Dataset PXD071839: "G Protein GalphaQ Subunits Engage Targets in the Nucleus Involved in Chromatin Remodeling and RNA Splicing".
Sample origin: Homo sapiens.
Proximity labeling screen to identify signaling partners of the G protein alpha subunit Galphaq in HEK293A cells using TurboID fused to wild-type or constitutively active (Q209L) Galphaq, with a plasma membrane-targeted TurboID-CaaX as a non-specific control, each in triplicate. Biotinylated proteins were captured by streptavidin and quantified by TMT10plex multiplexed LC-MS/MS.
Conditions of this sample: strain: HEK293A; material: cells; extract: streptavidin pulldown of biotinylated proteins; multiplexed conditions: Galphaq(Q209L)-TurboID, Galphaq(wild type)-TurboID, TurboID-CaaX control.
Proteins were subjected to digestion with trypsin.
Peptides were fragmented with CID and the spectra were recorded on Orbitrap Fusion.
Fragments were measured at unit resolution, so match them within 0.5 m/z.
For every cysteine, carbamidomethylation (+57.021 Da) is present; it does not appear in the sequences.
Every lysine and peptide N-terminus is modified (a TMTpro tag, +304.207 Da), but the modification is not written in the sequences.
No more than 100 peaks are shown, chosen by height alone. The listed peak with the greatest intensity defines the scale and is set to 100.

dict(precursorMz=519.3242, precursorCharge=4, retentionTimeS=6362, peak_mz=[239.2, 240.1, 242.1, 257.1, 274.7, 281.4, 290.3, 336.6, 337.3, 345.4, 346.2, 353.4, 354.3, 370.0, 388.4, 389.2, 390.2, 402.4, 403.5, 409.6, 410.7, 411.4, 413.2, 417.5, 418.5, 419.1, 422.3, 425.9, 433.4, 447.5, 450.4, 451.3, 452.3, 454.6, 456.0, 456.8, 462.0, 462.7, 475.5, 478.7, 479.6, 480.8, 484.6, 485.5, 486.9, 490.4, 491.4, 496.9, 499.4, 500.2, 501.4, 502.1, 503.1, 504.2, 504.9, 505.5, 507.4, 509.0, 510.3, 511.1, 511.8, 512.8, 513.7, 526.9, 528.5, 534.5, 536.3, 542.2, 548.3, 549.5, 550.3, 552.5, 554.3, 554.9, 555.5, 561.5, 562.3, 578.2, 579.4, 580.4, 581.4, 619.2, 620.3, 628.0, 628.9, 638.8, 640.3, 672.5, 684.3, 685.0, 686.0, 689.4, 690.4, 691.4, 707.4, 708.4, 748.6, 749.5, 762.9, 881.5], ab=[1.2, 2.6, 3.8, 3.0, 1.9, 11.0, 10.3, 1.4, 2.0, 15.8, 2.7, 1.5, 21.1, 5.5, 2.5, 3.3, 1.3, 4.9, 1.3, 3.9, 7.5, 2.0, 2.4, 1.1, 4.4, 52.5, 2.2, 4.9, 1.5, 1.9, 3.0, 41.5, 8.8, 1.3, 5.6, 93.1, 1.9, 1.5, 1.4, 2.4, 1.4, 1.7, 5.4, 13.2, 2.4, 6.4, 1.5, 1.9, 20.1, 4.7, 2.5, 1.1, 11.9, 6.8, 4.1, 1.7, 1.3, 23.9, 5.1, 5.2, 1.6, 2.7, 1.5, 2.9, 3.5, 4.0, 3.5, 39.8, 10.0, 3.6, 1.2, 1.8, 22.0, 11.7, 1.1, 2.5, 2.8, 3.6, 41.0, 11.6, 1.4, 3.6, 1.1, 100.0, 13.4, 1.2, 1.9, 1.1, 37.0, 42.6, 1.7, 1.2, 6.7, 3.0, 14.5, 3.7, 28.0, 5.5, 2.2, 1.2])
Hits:
1. IKEQFLQQK | near certain, 99%
Molecular formula: C77[13C]21H163N17[15N]6O24
Monoisotopic mass: 2073.2768 Da
Precursor mass error: -4.4 ppm
Intensity explained: 39%
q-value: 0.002
Species: Homo sapiens
Neutral mass: 2073.268 Da
Peak assignments:
451.3 → y1 +K
579.4 → y2 +Q
290.3 → y2++
707.4 → y3 +Q
354.3 → y3++
410.7 → y4++ +L
548.3 → y6++ +QF
554.3 → b4++
628.0 → b5++ +F
684.3 → b6++ +L
748.6 → b7++ +Q
452.3 → y1 13C
580.4 → y2 13C
708.4 → y3 13C